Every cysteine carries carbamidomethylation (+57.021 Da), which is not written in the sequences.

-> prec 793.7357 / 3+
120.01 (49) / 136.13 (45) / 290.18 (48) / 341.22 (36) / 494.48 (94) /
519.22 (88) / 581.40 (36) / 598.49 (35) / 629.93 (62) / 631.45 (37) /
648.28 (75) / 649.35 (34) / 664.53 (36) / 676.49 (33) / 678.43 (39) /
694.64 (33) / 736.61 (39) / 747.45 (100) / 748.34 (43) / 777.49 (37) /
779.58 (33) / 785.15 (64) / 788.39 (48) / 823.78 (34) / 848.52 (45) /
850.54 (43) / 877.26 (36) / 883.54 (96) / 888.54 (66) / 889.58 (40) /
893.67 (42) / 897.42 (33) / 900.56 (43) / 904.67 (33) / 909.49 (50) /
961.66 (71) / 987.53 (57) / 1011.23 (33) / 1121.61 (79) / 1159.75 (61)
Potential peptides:
#1 LPVSSPPPLVGDVCTLVEGGDDR: almost certain
Mods: only the fixed ones | Explained intensity: 45% | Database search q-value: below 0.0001 | Source protein: Signal recognition particle domain protein (TGME49_236140, S8ETE6) | Position in protein: 233-255 | Measured neutral mass: 2378.185 Da
Peaks accounted for:
290.18,y2
519.22,y5
648.28,y6
747.45,y7
961.66,y9
1121.61,y10
581.40,b6
678.43,b7
888.54,b9
987.53,b10
1159.75,b12
629.93,b13++
649.35,y6 isotope
748.34,y7 isotope
889.58,b9 isotope

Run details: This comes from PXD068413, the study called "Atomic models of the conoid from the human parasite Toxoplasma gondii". This one is from Toxoplasma gondii. Proteins were digested with trypsin. The experiment used Orbitrap Eclipse as its mass spectrometer. MS2 resolution: low (0.5 m/z tolerance).